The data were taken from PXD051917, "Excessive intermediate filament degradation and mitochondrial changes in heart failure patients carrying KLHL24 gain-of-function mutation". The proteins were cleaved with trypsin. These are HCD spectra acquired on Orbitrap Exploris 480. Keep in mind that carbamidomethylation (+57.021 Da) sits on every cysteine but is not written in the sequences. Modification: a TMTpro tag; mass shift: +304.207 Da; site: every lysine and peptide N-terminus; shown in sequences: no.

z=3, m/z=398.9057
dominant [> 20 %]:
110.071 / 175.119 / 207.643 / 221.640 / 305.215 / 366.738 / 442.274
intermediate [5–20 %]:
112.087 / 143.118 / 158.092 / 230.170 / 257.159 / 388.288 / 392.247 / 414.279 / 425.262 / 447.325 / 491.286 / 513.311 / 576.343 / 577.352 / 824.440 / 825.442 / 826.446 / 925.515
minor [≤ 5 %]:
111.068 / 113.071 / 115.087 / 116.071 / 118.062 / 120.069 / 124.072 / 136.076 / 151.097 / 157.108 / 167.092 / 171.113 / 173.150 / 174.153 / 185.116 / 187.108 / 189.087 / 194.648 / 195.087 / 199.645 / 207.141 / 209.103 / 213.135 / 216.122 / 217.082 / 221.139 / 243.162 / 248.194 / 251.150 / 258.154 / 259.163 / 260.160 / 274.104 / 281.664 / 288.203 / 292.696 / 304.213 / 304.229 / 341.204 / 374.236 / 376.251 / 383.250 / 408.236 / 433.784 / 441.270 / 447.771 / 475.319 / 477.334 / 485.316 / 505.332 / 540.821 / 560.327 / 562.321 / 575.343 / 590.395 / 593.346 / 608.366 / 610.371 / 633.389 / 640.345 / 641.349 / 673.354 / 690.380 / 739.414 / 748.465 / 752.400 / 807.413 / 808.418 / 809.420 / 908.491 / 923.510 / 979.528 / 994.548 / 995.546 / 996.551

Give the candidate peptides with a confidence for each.
* SIQHHLR: confident, 98%

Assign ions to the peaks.
- 110.07: imm. H
- 112.09: imm. R-NH3
- 157.11: y1-H2O
- 158.09: y1-NH3
- 175.12: y1
- 213.14: y3++
- 281.66: y4++
- 288.20: y2
- 305.22: tag ion
- 392.25: b1
- 408.24: y3-NH3
- 425.26: y3
- 477.33: a2
- 505.33: b2
- 562.32: y4
- 633.39: b3
- 673.35: y5-NH3
- 690.38: y5